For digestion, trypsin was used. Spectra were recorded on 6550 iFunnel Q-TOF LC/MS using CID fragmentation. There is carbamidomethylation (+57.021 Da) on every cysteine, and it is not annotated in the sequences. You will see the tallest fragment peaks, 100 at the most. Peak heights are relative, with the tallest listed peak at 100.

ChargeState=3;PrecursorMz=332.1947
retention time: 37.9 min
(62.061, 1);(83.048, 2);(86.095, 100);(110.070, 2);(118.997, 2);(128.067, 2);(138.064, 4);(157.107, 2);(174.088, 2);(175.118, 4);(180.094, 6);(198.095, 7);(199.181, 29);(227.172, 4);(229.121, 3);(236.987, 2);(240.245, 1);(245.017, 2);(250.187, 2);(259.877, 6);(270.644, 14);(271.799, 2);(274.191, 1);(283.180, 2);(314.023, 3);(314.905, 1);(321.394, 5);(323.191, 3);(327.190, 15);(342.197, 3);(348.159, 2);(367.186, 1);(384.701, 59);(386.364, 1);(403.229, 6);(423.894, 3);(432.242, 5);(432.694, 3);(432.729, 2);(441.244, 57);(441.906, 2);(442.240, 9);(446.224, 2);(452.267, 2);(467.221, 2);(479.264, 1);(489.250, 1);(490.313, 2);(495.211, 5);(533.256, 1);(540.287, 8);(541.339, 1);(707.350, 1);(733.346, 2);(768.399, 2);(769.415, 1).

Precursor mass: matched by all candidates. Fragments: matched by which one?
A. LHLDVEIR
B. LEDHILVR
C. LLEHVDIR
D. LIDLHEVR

Select D (LIDLHEVR). Matched fragment ions of the b and y series: 3 for A, 4 for B, 6 for C and 11 for D.

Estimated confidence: firm
Peaks accounted for:
y1: 175.12
y2: 274.19
y3: 403.23
y4: 540.29
y4(2+): 270.64
y5(2+): 327.19
y6: 768.40
y6(2+): 384.70
y7(2+): 441.24
b2: 227.17
b3: 342.20
y1-H2O: 157.11
y7-H2O(2+): 432.24
y7-NH3(2+): 432.73
a2: 199.18
imm(L/I): 86.10
imm(H): 110.07